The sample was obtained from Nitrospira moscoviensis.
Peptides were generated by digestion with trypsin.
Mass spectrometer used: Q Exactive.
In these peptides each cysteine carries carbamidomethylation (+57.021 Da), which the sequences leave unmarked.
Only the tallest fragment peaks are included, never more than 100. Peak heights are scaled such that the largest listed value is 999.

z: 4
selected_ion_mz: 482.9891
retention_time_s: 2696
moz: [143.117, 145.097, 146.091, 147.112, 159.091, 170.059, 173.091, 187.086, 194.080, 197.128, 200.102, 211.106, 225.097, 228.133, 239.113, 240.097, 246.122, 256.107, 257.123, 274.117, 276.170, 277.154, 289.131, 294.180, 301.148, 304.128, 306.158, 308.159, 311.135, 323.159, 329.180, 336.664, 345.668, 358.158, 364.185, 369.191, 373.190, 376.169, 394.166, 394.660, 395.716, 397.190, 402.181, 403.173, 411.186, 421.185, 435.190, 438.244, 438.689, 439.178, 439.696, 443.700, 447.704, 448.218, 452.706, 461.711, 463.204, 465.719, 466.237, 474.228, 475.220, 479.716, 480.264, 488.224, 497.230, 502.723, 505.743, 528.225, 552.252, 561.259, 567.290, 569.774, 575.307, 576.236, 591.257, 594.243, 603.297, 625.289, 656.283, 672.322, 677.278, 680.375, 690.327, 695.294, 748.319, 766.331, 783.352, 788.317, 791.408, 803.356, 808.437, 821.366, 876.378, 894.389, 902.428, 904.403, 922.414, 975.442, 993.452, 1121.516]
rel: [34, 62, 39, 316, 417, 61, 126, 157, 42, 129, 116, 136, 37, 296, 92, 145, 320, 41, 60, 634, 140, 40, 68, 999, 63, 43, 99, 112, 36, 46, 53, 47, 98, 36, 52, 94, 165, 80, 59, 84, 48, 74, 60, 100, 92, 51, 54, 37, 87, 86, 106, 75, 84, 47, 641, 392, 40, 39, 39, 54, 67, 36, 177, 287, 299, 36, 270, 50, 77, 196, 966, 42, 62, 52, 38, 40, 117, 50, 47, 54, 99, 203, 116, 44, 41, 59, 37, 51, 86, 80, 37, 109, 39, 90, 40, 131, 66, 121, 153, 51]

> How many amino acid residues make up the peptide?
16 amino acid residues.

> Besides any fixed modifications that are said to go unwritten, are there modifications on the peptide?
No, none.

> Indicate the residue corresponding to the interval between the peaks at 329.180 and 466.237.
A difference of 137.057 is observed; it matches histidine (H), residue mass 137.059.

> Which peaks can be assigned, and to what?
147.112 -> y1 | 294.180 -> y2 | 567.290 -> y4 | 680.375 -> y5 | 808.437 -> y6 | 228.133 -> b2 | 329.180 -> b3 | 466.237 -> b4 | 603.297 -> b5 | 690.327 -> b6 | 345.668 -> b6++ | 821.366 -> b7 | 411.186 -> b7++ | 922.414 -> b8 | 461.711 -> b8++ | 993.452 -> b9 | 497.230 -> b9++ | 1121.516 -> b10 | 561.259 -> b10++ | 625.289 -> b11++ | 276.170 -> y2-H2O | 277.154 -> y2-NH3 | 791.408 -> y6-NH3 | 395.716 -> y6-H2O++ | 211.106 -> b2-NH3 | 672.322 -> b6-H2O | 336.664 -> b6-H2O++ | 803.356 -> b7-H2O | 402.181 -> b7-H2O++ | 904.403 -> b8-H2O | 452.706 -> b8-H2O++ | 975.442 -> b9-H2O | 488.224 -> b9-H2O++ | 552.252 -> b10-H2O++ | 438.244 -> a4 | 145.097 -> TA-CO internal | 173.091 -> TA internal | 200.102 -> AQ internal | 225.097 -> HS internal | 239.113 -> TH internal | 246.122 -> SW-CO internal | 256.107 -> SW-H2O internal | 257.123 -> QQ internal | 274.117 -> SW internal | 301.148 -> TAQ internal | 358.158 -> THH-H2O internal | 376.169 -> THH internal | 403.173 -> SWF-H2O internal | 421.185 -> SWF internal | 463.204 -> THHS internal | 159.091 -> immonium W

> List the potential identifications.
VQTHHSMTAQQISWFK
Posterior probability: 99%

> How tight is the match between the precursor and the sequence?
Error -4.7 ppm vs. calculated m/z 482.9914.